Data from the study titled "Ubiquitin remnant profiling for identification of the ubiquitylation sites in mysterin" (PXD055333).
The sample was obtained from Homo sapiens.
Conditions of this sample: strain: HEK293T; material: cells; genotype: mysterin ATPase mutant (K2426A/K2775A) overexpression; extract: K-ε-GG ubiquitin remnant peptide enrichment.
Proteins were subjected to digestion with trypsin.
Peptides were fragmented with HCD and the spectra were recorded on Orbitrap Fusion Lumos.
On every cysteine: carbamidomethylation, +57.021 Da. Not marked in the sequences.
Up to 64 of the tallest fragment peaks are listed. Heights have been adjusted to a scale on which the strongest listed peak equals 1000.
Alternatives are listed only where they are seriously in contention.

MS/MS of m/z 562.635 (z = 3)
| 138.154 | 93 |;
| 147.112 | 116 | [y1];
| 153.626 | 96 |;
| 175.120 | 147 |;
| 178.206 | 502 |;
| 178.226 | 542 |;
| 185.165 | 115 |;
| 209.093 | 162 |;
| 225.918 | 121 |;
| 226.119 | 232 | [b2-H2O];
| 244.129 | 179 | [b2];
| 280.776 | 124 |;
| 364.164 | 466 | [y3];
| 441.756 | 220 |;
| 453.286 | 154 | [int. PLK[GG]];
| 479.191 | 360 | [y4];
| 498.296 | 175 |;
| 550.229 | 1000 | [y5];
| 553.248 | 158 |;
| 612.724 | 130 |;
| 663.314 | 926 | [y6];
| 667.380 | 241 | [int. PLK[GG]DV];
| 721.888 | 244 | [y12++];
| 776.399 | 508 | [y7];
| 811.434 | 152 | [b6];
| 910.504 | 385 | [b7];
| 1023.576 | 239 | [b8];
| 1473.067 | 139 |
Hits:
* DKPLK[GG]DVIIADCGK [secure, 99%]
Share of listed intensity explained: 66%
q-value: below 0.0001
Source protein: Peptidyl-prolyl cis-trans isomerase B (PPIB, P23284)
Residues: 191-204
Species: Homo sapiens
Neutral mass: 1684.883 Da
Residues whose order the peaks leave open: D1-K2, P3-D6, C12-G13